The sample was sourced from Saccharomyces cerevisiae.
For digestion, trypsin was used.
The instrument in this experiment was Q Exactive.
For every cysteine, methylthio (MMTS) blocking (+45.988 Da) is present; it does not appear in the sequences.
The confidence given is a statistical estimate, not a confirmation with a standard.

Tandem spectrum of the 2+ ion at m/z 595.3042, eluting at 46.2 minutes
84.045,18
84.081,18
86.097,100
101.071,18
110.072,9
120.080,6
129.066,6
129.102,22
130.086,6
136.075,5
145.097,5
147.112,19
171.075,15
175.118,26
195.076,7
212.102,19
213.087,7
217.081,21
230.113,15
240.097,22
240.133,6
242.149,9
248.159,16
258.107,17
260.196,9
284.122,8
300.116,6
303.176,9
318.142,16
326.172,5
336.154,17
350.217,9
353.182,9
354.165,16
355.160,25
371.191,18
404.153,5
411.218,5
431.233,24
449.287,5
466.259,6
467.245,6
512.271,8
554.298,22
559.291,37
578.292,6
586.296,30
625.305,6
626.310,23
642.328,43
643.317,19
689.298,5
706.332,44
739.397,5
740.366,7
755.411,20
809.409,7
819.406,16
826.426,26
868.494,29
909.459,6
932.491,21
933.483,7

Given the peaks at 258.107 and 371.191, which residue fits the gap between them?
That is a gap of 113.084, so it matches leucine or isoleucine (L/I) (residue mass 113.084).

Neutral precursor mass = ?
1188.594 Da; that is (m/z − 1.00728) times 2.

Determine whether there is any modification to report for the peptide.
Affirmative: oxidation on M5.

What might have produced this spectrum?
QELLM[Oxidation]QQQR
Confidence in the match: high, 99%
Alternatives: nothing close

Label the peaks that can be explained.
y1 = 175.118 | y2 = 303.176 | y3 = 431.233 | y4 = 559.291 | y5 = 706.332 | y6 = 819.406 | y7 = 932.491 | b2 = 258.107 | b3 = 371.191 | y5-CH4SO = 642.328 | y5-NH3 = 689.298 | y6-CH4SO = 755.411 | y7-CH4SO = 868.494 | b2-H2O = 240.097 | b3-H2O = 353.182 | b3-NH3 = 354.165 | b4-H2O = 466.259 | b4-NH3 = 467.245 | a1 = 101.071 | a2 = 230.113 | parent-H2O 2+ = 586.296 | Imm-E-H2O = 84.045 | Imm-L/I = 86.097

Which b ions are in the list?
b2 and b3.